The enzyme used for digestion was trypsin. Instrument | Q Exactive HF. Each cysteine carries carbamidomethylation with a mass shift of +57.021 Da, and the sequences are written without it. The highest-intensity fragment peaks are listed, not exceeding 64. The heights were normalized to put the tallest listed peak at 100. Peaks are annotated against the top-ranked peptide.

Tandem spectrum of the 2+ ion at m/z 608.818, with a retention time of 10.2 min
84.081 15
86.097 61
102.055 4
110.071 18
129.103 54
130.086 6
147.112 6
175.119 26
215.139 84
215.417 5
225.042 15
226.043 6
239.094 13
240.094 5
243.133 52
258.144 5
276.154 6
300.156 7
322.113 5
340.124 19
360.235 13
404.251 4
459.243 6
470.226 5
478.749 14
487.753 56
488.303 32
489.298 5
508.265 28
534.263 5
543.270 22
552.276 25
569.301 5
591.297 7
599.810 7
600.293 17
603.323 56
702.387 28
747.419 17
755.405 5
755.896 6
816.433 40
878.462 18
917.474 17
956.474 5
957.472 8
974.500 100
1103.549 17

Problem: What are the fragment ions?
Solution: 84.081: immonium K-NH3, 86.097: immonium L/I, 102.055: immonium E, 175.119: y1, 215.139: a2, 243.133: b2, 300.156: b3, 360.235: y3, 459.243: y8^2, 478.749: y9-H2O^2, 487.753: y9^2, 543.270: y10-H2O^2, 552.276: y10^2, 599.810: prec-H2O^2, 603.323: y5, 702.387: y6, 816.433: y7, 917.474: y8, 957.472: y9-NH3, 974.500: y9, 1103.549: y10

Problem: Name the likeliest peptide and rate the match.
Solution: LEGTNVDQGKR
Match confidence: 0.99

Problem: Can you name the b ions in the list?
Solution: b2 and b3.

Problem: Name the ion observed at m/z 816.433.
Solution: The ion at m/z 816.433 is y7, corresponding to the last 7 residues (NVDQGKR), charge 1+.

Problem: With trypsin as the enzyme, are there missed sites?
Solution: The enzyme failed to cut after K10, giving a count of 1.

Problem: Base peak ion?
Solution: The ion y9 gives the peak at m/z 974.500; it corresponds to the last 9 residues (GTNVDQGKR), charge 1+.